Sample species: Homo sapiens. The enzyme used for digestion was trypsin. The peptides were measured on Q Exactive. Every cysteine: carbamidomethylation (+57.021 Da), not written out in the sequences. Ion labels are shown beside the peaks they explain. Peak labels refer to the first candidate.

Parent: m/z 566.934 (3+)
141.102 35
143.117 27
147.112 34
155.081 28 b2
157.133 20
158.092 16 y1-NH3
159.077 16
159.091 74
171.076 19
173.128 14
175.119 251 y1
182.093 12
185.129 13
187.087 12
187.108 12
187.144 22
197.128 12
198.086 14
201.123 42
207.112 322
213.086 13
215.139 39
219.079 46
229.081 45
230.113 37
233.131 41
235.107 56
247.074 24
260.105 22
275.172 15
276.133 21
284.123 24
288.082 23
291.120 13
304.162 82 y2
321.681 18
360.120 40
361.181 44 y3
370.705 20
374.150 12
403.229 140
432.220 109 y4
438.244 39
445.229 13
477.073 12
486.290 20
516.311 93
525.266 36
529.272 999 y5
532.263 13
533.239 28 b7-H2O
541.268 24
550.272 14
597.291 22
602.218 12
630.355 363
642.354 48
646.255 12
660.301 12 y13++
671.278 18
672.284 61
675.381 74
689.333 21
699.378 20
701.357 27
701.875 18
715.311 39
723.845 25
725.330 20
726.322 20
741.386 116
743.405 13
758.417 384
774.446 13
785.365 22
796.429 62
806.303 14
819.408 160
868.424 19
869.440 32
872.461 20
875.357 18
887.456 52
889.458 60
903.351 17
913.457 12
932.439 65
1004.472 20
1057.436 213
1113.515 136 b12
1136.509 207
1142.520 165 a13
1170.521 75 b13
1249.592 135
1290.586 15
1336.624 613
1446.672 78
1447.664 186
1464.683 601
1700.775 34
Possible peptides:
1) GPAGPNGIPGEKGPAGER with a calcium ion in place of two protons (+37.947 Da); the site is not settled, weak, 40%